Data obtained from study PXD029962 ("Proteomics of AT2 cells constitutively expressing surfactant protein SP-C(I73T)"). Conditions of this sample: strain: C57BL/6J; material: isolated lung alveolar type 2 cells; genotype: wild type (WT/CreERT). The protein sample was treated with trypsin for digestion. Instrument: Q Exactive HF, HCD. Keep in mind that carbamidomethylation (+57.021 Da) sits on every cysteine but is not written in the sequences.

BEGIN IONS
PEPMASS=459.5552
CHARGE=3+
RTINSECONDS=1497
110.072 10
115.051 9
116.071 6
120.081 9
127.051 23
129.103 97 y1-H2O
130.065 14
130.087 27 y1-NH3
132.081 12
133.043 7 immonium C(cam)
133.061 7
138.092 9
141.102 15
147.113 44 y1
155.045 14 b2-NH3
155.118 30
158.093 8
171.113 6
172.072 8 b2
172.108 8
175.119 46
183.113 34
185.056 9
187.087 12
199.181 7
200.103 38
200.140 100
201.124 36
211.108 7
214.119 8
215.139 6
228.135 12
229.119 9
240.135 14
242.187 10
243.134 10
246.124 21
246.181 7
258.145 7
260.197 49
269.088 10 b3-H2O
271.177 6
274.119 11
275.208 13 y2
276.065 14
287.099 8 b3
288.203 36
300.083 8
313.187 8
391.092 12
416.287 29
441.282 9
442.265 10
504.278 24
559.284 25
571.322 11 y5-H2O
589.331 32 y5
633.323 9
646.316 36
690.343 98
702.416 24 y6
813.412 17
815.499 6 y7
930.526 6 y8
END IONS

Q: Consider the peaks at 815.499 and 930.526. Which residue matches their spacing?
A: gap=115.027; residue=aspartate (D); residue mass=115.027

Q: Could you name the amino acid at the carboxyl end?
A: Lysine, written K.

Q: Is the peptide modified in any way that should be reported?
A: No, nothing to report.

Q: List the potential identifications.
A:
1. GNDCDLLEGQKK | 99%

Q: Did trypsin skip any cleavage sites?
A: missed=1; after K11.

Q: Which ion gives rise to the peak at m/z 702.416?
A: Peak at m/z 702.416, assigned y6: the last 6 residues (LEGQKK), charge 1+.